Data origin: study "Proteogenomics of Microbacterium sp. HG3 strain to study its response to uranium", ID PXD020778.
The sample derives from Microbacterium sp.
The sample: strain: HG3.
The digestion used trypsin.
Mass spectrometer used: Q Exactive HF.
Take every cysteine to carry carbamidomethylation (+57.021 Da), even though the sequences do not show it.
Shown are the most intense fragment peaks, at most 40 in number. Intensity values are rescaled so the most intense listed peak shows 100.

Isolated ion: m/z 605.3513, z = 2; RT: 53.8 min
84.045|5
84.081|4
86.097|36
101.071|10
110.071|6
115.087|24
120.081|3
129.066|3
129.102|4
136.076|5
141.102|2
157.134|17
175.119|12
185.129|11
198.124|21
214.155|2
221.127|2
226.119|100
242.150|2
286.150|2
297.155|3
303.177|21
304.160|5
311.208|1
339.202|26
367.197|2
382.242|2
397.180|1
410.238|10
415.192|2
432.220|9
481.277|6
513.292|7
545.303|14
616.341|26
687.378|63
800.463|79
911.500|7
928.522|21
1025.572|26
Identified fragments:
immonium E-H2O: 84.045
immonium L/I: 86.097
immonium Q: 101.071
a2: 157.134
y1: 175.119
b2: 185.129
int PQ-CO: 198.124
int QL-CO: 214.155
int PQ: 226.119
int QL: 242.150
y2-NH3: 286.150
int APQ: 297.155
y2: 303.177
int PQL: 339.202
a4: 382.242
b4: 410.238
y3-NH3: 415.192
y3: 432.220
int PQLAA: 481.277
y9²⁺: 513.292
y4: 545.303
y5: 616.341
y6: 687.378
y7: 800.463
y8-NH3: 911.500
y8: 928.522
y9: 1025.572
Proposed sequence: IAPQLAALEQR
Estimated confidence: 99%
PTMs: none
Chemical formula: C53H92N16O16
Share of listed intensity explained: 90%
Bond coverage: 9 of 10
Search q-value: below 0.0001